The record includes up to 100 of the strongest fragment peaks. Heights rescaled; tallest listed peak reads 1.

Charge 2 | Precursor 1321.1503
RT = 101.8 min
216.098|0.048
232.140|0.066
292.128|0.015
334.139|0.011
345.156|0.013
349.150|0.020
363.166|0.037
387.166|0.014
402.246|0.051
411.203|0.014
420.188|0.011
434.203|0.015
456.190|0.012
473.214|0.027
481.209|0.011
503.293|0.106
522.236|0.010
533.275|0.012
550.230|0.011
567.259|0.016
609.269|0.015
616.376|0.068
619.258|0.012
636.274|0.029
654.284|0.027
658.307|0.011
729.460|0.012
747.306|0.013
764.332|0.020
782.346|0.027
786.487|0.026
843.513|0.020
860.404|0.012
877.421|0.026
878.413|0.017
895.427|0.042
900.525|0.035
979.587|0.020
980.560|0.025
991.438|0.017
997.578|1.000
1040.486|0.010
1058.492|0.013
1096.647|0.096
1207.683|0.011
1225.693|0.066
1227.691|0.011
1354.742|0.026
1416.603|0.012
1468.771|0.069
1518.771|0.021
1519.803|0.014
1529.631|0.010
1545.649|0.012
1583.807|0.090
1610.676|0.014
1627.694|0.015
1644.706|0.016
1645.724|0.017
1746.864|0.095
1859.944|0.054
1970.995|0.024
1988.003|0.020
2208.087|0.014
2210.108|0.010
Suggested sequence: SQFAGYQLYDNEEVPGGGIITGIGR
Match probability: 99%
Competing matches: none found
Modifications: none
Chemical formula: C117H177N31O39
Precursor mass error: +1.5 ppm
Matched intensity: 87%
Taxon: Homo sapiens
Measured neutral mass: 2640.286 Da
Peaks accounted for:
997.578	y11
503.293	y5
1096.647	y12
1746.864	y17
1583.807	y16
1468.771	y15
616.376	y6
1225.693	y13
232.140	y2
1859.944	y18
402.246	y4
216.098	b2
895.427	b8
363.166	b3
900.525	y10
636.274	b6-H2O
473.214	b5-H2O
782.346	b7
654.284	b6
1354.742	y14
786.487	y8
877.421	b8-H2O
980.560	y11-NH3
1970.995	y19-NH3
349.150	internal-GYQ
1988.003	y19
764.332	b7-H2O
1644.706	b14
1627.694	b14-NH3
292.128	internal-YQ
434.203	b4
2208.087	y21
1058.492	b9
345.156	b3-H2O
1545.649	b13
1416.603	b12
729.460	y7
420.188	internal-AGYQ
1207.683	y13-H2O
1040.486	b9-H2O

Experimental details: The sample originates from Homo sapiens. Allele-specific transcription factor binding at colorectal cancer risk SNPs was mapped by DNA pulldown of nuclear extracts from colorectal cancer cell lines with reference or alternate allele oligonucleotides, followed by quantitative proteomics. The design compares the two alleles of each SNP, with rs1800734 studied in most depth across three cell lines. The data were collected using HCD fragmentation.